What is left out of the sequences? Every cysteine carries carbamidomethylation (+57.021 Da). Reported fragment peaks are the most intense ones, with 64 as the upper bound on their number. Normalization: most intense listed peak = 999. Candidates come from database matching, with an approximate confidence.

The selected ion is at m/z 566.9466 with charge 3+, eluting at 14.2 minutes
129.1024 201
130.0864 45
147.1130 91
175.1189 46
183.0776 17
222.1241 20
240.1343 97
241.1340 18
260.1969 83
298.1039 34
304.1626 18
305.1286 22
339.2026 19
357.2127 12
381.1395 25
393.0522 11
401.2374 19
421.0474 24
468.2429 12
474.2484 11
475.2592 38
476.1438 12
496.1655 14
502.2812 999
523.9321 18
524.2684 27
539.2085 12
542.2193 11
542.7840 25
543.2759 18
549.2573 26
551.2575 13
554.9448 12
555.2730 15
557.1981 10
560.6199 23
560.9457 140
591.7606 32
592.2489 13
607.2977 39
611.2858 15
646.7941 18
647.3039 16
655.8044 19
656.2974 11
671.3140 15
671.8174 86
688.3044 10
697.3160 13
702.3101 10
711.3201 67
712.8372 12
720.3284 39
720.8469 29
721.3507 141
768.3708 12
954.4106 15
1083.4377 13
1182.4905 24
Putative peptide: EKVEEHSRDQ[Deamidated]AEIK
Conf.: good
Modified residues: deamidation on Q10; Formula: C70H115N21O28; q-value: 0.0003; Source protein: B30.2/SPRY domain-containing protein (si:ch211-14a17.10, A0A8P4GA14); Organism: Dicentrarchus labrax; Observed mass: 1697.818 Da; Residues whose order the peaks leave open: E5-H6, S7-A11
Annotated peaks:
129.1024	y1-H2O
130.0864	y1-NH3
147.1130	y1
240.1343	b2-H2O
260.1969	y2
339.2026	b3-H2O
357.2127	b3
468.2429	b4-H2O
474.2484	y8 2+
523.9321	y13 3+
524.2684	y13 3+ isotope
560.9457	precursor-H2O 3+
607.2977	y10 2+
611.2858	b10-H2O 2+
646.7941	b11-H2O 2+
655.8044	b11 2+
671.8174	y11 2+
711.3201	b12-H2O 2+
712.8372	y12-NH3 2+
720.3284	b12 2+
721.3507	y12 2+

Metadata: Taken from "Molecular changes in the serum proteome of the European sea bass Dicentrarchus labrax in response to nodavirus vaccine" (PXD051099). Sample source (organism): Dicentrarchus labrax. Sample conditions: material: blood serum. The proteins were cleaved with trypsin. Spectrometer: Orbitrap Exploris 480.